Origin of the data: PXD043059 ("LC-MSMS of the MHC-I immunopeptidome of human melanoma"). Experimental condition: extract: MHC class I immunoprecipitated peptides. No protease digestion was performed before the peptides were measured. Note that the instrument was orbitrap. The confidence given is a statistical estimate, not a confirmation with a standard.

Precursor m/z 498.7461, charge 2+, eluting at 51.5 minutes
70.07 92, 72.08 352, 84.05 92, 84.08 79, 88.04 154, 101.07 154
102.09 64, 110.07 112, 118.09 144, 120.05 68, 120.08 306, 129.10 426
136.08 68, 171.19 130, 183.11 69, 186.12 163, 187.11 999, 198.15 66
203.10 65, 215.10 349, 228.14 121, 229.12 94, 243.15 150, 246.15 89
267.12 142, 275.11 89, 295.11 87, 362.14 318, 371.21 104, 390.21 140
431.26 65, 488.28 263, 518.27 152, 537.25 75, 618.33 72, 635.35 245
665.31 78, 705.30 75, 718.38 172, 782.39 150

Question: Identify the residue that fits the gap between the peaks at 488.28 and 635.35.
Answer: The spacing comes out at 147.07. That corresponds to phenylalanine (F), residue mass 147.07.

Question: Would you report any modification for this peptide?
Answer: Reportable modification: yes; oxidation on M3.

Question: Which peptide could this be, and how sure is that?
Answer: DVM[Oxidation]FGGKQV (0.99)

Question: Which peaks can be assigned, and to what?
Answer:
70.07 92 none, 72.08 352 imm(V), 84.05 92 imm(Q-NH3), 84.08 79 imm(K-NH3), 88.04 154 a1, 101.07 154 imm(Q)
102.09 64 none, 110.07 112 none, 118.09 144 y1, 120.05 68 none, 120.08 306 imm(F), 129.10 426 none
136.08 68 none, 171.19 130 none, 183.11 69 none, 186.12 163 internal-GK, 187.11 999 a2, 198.15 66 none
203.10 65 none, 215.10 349 b2, 228.14 121 y2-H2O, 229.12 94 y2-NH3, 243.15 150 internal-GGK, 246.15 89 y2
267.12 142 internal-M[Oxidation]F-CO, 275.11 89 none, 295.11 87 internal-M[Oxidation]F, 362.14 318 b3, 371.21 104 internal-GGKQ, 390.21 140 internal-FGGK
431.26 65 y4, 488.28 263 y5, 518.27 152 none, 537.25 75 none, 618.33 72 y6-NH3, 635.35 245 y6
665.31 78 none, 705.30 75 none, 718.38 172 none, 782.39 150 y7